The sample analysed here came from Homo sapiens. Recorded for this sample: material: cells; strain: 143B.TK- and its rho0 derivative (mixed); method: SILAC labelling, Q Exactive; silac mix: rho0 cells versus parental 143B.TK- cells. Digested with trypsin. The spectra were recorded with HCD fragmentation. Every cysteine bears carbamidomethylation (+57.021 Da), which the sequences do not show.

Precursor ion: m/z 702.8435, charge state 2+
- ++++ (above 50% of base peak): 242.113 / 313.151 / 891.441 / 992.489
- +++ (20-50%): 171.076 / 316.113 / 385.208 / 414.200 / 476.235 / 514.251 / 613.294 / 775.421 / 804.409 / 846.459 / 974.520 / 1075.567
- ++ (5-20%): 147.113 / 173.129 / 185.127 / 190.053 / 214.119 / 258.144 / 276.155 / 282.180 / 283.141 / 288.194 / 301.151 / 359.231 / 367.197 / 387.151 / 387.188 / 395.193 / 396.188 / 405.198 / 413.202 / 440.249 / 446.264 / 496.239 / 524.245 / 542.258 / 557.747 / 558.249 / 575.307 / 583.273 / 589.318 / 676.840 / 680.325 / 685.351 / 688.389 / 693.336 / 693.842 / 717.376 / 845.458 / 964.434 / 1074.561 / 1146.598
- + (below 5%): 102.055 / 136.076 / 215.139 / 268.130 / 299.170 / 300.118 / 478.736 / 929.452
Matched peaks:
147.113 y1
276.155 y2
405.198 y3
476.235 y4
589.318 y5
717.376 y6
804.409 y7
891.441 y8
992.489 y9
300.118 b3
413.202 b4
514.251 b5
929.452 b9
258.144 y2-H2O
387.188 y3-H2O
395.193 b4-H2O
496.239 b5-H2O
583.273 b6-H2O
385.208 a4
693.842 parent-H2O 2+
185.127 int LA
215.139 int LT
102.055 imm(E)
ID: (pyro)-QTSLTSSQLAEEK (confidence 99%)
Modified residues: cyclisation to pyroglutamate on the N-terminus
Formula: C58H97N15O25
Mass error: -4.0 ppm
Bond coverage: 10 of 12
Protein: Angiomotin-like protein 1 (AMOTL1, Q8IY63)
Organism: Homo sapiens
Precursor neutral mass: 1403.672 Da